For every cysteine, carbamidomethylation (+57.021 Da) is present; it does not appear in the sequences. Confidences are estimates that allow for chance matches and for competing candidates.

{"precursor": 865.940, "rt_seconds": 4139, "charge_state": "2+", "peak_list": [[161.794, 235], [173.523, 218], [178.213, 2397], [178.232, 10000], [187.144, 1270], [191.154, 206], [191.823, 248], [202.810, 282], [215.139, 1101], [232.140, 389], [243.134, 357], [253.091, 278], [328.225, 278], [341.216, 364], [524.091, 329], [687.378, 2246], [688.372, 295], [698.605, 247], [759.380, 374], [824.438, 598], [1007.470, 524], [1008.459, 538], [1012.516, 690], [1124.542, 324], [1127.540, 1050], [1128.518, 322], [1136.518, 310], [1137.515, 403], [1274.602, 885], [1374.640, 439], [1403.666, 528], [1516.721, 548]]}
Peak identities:
ion	m/z
a2	187.144
b2	215.139
y2	232.140
b3	328.225
y7	687.378
y8	824.438
y10	1012.516
y11	1127.540
y12	1274.602
y13	1403.666
y14	1516.721
ID: TILEFDSTHPSSIAGR
Assignment confidence: high
Next best: none close
Elemental formula: C75H119N21O26
Share of listed intensity explained: 34%
Bonds covered: 8 of 15
Neutral mass: 1729.865 Da
Residues the ladder does not order: T1-I2, S7-T8, P10-A14, G15-R16

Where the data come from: The analysed material came from Arabidopsis thaliana. Experimental condition: strain: Col-0; method: IP-MS, 140 min gradient, Orbitrap. Protease used: trypsin. The method of fragmentation was HCD.